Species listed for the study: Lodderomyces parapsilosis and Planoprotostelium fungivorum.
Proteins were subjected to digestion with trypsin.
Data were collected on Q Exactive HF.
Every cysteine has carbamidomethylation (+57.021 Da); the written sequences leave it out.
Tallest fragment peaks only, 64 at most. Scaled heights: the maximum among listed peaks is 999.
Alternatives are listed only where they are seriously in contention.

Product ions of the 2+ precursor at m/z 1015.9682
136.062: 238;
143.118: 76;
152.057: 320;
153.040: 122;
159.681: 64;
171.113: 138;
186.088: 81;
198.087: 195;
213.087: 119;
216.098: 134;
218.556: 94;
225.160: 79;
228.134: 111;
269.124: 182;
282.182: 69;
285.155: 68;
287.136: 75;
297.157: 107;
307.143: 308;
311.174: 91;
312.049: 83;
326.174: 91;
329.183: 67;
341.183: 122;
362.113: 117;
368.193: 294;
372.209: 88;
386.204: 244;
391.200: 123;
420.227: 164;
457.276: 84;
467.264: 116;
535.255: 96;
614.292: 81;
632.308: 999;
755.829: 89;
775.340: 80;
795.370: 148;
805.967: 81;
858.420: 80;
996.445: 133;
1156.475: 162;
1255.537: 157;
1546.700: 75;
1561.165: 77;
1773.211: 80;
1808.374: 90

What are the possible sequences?
VANTVQYVCSNYPDLCK (99%)

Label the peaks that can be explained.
{"a2": 143.118, "b2": 171.113, "int. AN": 186.088, "int. NT-H2O": 198.087, "int. PD": 213.087, "int. NT": 216.098, "int. VQ": 228.134, "int. ANT-H2O": 269.124, "b3": 285.155, "int. ANT": 287.136, "y2": 307.143, "int. TVQ": 329.183, "int. CSN": 362.113, "b4-H2O": 368.193, "b4": 386.204, "int. VQY": 391.200, "y3": 420.227, "b5-H2O": 467.264, "y4": 535.255, "y5-H2O": 614.292, "y5": 632.308, "y6": 795.370, "y8": 996.445, "y9": 1156.475, "y10": 1255.537}

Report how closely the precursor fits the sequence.
With a calculated m/z of 1015.9692, the error comes to -0.9 ppm.

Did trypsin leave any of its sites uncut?
No.

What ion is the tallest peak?
Identity of m/z 632.308: y5 - the last 5 residues (PDLCK), charge 1+.